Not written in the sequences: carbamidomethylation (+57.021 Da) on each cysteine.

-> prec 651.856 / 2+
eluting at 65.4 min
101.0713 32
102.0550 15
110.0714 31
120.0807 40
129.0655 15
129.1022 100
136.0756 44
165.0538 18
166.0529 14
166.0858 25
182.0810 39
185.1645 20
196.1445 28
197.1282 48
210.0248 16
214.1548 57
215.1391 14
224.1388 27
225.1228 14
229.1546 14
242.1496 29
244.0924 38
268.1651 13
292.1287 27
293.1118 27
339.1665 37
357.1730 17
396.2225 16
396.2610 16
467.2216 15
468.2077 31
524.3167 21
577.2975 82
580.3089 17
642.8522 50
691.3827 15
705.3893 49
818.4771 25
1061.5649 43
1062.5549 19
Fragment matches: y1 +Y 182.0810, y5 577.2975, y6 +K 705.3893, y7 +I 818.4771, y9 +NE 1061.5649, b2 +QL 242.1496, y2-H2O 292.1287, y2-NH3 293.1118, b2-H2O 224.1388, b2-NH3 225.1228, b3-NH3 339.1665, b4-H2O 467.2216, b4-NH3 468.2077, b5-H2O 580.3089, a1 101.0713, a2 214.1548, parent-H2O++ 642.8522, internal NE 244.0924, internal PGL 268.1651, internal PGLQ 396.2225, internal IKPG 396.2610, immonium E 102.0550, immonium Y 136.0756
ID: QLNEIKPGLQY (prob. 99%)
PTMs: none
Formula: C59H95N15O18
Theoretical neutral mass: 1301.6980 Da
Matched intensity: 62%
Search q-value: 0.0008
Protein: Double-stranded RNA-specific editase 1 (ADARB1, P78563)
Protein positions: 85-95
Observed mass: 1301.697 Da
Cleavage: one end was not made by the enzyme

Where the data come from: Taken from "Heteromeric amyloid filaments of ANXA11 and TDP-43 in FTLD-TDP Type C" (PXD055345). Origin (species): Homo sapiens. Sample details: material: prefrontal cortex, sarkosyl-insoluble filament extract; clinical group: FTLD-TDP type C; extract: sarkosyl-insoluble, chymotrypsin digest; fraction: 2. Proteins were subjected to digestion with chymotrypsin. Peptides were fragmented with HCD and the spectra were recorded on Q Exactive Plus.